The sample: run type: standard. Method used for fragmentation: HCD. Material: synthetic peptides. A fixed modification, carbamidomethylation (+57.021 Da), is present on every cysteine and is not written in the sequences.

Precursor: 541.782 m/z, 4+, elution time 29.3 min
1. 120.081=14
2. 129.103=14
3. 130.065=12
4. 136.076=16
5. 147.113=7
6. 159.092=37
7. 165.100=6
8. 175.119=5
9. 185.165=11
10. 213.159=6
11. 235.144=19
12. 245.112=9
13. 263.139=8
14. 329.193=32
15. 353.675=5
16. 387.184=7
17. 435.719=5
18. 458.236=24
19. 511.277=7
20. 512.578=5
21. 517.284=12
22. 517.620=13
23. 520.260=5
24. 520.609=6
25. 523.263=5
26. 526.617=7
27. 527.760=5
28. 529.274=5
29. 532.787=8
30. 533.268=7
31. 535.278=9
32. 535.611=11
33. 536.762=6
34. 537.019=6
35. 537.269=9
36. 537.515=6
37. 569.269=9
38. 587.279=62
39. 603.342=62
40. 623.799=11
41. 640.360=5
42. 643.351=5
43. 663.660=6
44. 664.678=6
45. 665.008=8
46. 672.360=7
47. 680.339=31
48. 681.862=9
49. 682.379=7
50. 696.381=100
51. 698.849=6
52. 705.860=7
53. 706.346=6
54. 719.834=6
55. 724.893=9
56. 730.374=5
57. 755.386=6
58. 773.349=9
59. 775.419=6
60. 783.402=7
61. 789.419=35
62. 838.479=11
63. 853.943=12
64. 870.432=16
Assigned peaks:
175.12	y1
458.24	y4
587.28	y5
387.18	y6 2+
664.68	y16 3+
329.19	b3
165.10	b3 2+
603.34	b11 2+
696.38	b12 2+
789.42	b13 2+
526.62	b13 3+
853.94	b14 2+
569.27	y5-H2O
159.09	W immonium
665.01	y16 3+ isotope
Putative peptide: TARPKPRVSPDWWEEPGR (prob. 90%)
Modified residues: none | Elemental formula: C97H146N30O27 | Monoisotopic mass: 2163.0974 Da | Intensity explained: 49% | Observed mass: 2163.099 Da